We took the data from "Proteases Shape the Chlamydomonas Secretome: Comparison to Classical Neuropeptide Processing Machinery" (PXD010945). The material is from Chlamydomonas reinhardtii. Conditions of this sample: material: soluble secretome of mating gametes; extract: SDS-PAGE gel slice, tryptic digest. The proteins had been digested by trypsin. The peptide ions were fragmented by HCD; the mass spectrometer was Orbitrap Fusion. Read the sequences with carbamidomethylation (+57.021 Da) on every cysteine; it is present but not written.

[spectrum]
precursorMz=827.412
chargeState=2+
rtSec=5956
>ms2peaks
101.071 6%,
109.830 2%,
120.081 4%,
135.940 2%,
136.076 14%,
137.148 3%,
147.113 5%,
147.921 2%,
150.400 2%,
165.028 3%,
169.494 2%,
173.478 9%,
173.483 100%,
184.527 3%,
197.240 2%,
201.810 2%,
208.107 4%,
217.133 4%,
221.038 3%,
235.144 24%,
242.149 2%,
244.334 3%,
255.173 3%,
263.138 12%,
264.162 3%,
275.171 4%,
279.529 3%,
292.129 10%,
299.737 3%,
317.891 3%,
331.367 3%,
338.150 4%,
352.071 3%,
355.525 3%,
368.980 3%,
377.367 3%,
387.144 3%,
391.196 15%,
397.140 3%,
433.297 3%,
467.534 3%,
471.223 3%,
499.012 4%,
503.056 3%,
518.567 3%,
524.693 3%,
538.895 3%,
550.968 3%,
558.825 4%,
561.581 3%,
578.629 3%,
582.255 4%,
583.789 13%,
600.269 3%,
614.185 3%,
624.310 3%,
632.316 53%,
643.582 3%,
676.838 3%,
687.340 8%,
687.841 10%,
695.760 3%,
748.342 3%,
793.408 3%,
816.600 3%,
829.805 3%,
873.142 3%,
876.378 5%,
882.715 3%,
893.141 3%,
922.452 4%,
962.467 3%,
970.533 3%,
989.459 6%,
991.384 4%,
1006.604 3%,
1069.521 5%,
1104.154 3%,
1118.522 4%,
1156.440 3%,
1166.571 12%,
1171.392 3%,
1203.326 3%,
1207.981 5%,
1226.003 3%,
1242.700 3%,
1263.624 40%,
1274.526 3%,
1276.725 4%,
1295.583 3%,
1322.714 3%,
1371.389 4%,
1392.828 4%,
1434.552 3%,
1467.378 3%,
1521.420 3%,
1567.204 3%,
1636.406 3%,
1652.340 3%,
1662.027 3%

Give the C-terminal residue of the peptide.
That is lysine (K).

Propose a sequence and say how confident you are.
{"VYQPPFEEFELQK": "99%"}

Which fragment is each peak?
101.071 -> imm. Q; 120.081 -> imm. F; 136.076 -> imm. Y; 147.113 -> y1; 235.144 -> a2; 263.138 -> b2; 275.171 -> y2; 391.196 -> b3; 471.223 -> b4-NH3; 583.789 -> y9^2; 600.269 -> int. PPFEE; 632.316 -> y10^2; 687.340 -> y11-H2O^2; 687.841 -> y11-H2O^2 M+1; 793.408 -> y6; 922.452 -> y7; 1069.521 -> y8; 1166.571 -> y9; 1263.624 -> y10

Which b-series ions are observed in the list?
b2 and b3.

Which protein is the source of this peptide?
Mannose-6-phosphate isomerase (CHLRE_02g147650v5, A0A2K3E3M9), residues 328 to 340.